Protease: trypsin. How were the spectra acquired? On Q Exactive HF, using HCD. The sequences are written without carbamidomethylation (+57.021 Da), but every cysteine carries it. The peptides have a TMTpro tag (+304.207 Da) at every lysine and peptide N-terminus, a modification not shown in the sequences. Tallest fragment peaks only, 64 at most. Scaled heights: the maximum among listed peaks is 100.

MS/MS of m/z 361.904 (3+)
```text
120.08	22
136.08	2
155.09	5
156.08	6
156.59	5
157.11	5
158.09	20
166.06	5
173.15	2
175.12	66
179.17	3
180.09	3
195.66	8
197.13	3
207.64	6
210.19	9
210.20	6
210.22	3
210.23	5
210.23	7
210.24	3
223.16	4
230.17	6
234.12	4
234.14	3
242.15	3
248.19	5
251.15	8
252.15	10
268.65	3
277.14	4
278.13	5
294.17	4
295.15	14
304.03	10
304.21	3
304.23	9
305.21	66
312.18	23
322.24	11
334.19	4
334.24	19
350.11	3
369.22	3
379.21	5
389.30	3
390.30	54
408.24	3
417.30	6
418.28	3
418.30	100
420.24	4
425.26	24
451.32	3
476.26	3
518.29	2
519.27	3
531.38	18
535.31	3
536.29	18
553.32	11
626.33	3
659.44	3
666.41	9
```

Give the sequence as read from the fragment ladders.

The precursor sits at m/z 361.904 with charge 3+, so the neutral mass is 1082.690 Da.

y series from the C-terminal end, starting value H2O + H+ (19.018):
y1 175.12: +156.10 = R
y2 312.18: +137.06 = H
y3 425.26: +113.08 = L/I
y ion 553.32: +128.06 = a gap (could be Q, or A + G, in either order)
y ion 666.41: +113.09 = L/I
Step from the last y ion to MH+: 417.29 = L/I with the terminal +304.21

b ladder, read from the N-terminal end, beginning with a proton (1.007):
b1 418.30: +417.29 = L/I with the terminal +304.21
b2 531.38: +113.08 = L/I
b ion 659.44: +128.06 = a gap (could be Q, or A + G, in either order)
What is left from the last b ion to MH+ less water: 406.25 = an unassigned stretch

The steps fix LL[128.06]LHR, where a mass stands for residues that they leave open. L stands for leucine or isoleucine, which have the same mass.

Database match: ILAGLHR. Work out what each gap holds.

128.06 = AG (calculated 128.059)
Total: 1082.689 Da calculated, 1082.690 Da from the precursor.

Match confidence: 0.98
Peak annotations:
418.30  b1
175.12  y1
305.21  cleaved tag
390.30  a1
425.26  y3
312.18  y2
158.09  y1-NH3
536.29  y5-NH3
531.38  b2
295.15  y2-NH3
553.32  y5
666.41  y6
251.15  internal LH
156.59  y2 2+
157.11  y1-H2O
379.21  internal AGLH
294.17  y2-H2O
223.16  internal LH-CO
242.15  internal LAG
268.65  y5-NH3 2+
408.24  y3-NH3
659.44  b4